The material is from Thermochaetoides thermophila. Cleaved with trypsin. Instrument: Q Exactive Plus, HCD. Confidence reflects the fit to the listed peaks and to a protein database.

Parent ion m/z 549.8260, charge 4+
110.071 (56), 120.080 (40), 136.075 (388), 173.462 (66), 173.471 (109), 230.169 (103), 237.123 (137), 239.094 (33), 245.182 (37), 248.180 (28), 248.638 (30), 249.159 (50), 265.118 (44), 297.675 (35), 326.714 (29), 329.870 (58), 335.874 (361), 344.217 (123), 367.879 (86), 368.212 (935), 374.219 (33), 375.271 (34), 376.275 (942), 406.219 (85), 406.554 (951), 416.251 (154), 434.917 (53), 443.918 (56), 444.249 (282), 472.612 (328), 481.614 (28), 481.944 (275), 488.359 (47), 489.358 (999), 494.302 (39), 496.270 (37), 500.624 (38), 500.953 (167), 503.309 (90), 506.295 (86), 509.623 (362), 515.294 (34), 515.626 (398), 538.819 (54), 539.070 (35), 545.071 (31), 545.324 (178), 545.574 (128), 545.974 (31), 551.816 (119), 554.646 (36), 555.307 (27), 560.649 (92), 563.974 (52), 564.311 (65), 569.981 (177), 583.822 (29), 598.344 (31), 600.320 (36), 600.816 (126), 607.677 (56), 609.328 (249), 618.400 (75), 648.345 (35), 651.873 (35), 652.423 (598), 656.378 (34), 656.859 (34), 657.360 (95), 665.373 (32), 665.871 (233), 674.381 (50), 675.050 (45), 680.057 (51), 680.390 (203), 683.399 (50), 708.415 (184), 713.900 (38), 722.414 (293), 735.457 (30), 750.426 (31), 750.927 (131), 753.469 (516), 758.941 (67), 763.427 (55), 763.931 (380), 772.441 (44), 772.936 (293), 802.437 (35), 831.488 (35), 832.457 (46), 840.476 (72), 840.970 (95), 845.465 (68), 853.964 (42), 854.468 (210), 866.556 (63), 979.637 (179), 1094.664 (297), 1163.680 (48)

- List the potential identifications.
  (tmt)-EK(tmt)DRN(deam)DLITYLK(tmt)
Posterior probability: 99%
Runners-up: none found

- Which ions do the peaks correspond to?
  y2 489.358
b6+++ 406.554
y1 376.275
b5+++ 368.212
y3 652.423
y4 753.469
b9+++ 515.626
immonium Y 136.075
b9-H2O++ 763.931
y7 1094.664
b9++ 772.936
b8++ 722.414
b7+++ 444.249
b8+++ 481.944
b6++ 609.328
b7++ 665.871
b10++ 854.468
y6 979.637
parent-H2O++++ 545.324
b10+++ 569.981
b3++ 416.251
int. TY-CO 237.123
parent-NH3++++ 545.574
b6-NH3++ 600.816
b5++ 551.816
tag ion 230.169
b7-NH3++ 657.360
b10-H2O++ 845.465
y5 866.556
b4+++ 329.870
b11+++ 607.677
y9++ 683.399
int. TY 265.118
b4++ 494.302
b8-NH3++ 713.900
y2++ 245.182
b6-H2O++ 600.320
b3 831.488
b7-H2O++ 656.859
y4-H2O 735.457
y3++ 326.714

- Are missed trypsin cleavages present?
  2, namely after K2 and R4.

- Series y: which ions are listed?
  y1, y2, y3, y4, y5, y6, y7 and y9.